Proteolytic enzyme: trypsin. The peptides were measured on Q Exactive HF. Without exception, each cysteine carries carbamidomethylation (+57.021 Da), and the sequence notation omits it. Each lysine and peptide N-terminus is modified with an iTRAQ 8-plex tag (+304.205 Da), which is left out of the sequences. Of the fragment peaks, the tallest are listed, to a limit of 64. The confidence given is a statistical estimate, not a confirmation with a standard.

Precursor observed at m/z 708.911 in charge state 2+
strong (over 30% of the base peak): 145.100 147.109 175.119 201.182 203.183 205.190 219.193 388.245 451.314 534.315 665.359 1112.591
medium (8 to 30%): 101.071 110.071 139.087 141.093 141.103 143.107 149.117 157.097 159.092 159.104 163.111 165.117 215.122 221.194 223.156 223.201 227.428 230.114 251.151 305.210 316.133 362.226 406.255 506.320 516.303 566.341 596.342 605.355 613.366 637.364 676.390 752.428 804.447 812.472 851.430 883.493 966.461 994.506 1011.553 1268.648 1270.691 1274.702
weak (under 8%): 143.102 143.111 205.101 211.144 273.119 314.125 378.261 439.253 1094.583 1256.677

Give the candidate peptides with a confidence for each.
TQAAQPLLDR, probability 0.99

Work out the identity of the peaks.
175.12 = y1; 613.37 = y5; 812.47 = y7; 883.49 = y8; 1011.55 = y9; 406.26 = b1; 534.32 = b2; 605.36 = b3; 676.39 = b4; 804.45 = b5; 273.12 = y2-NH3; 596.34 = y5-NH3; 516.30 = b2-H2O; 378.26 = a1; 506.32 = a2; 439.25 = internal-PLLD; 101.07 = imm(Q); 305.21 = tag ion

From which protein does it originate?
Apolipoprotein E (APOE, A0A452FLE8), residues 224 to 233 (other genes whose proteins hold it: 1).

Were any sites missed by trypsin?
Missed sites: 0.

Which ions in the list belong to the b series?
b1, b2, b3, b4 and b5.

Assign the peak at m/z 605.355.
The identity of the m/z 605.355 peak is b3: the first 3 residues (TQA), charge 1+.